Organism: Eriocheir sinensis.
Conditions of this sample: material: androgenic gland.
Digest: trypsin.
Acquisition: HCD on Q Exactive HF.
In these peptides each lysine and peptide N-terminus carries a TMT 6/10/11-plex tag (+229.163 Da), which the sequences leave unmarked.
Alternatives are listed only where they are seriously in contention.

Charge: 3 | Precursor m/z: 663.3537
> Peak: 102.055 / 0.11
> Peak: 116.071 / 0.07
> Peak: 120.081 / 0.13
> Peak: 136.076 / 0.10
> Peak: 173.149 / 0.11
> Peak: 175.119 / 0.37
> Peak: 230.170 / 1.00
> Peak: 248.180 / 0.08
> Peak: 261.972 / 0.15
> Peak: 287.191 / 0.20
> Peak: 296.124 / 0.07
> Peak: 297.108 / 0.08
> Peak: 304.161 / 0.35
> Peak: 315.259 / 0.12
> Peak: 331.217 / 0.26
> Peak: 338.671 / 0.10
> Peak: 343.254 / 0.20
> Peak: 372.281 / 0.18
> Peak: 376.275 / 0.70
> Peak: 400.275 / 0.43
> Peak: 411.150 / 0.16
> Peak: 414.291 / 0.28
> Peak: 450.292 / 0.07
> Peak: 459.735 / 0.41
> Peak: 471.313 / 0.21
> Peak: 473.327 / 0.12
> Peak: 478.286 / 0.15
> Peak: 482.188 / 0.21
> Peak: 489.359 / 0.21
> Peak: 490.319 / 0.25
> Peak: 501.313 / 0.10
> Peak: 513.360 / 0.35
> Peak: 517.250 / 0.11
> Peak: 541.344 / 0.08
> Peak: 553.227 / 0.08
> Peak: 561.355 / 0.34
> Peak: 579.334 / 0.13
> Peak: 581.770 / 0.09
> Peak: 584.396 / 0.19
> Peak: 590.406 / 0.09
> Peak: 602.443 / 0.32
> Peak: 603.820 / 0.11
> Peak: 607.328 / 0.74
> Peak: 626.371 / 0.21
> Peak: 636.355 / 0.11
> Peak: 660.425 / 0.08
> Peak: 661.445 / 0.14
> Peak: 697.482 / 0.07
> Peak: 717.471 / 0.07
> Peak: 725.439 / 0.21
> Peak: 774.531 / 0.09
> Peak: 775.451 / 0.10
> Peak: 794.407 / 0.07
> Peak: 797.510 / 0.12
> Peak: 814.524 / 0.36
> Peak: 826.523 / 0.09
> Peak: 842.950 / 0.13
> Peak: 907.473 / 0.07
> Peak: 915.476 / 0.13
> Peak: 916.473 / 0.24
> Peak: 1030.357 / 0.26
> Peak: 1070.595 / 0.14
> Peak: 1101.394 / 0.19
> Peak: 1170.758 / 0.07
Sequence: IQLLEEDLERSEER (prob. 0.99)
Chemical formula: C81[13C]4H143N22[15N]O31
Intensity explained: 30%
Bonds covered: 10 of 13
Measured neutral mass: 1987.039 Da
Annotated peaks:
230.170  cleaved tag
459.735  y7^2+
175.119  y1
304.161  y2
471.313  b2
343.254  b1
584.396  b3
1070.595  b7
842.950  b12^2+
315.259  a1
102.055  imm(E)
517.250  y8^2+
338.671  y5^2+
581.770  y9^2+
826.523  b5
907.473  b13^2+
697.482  b4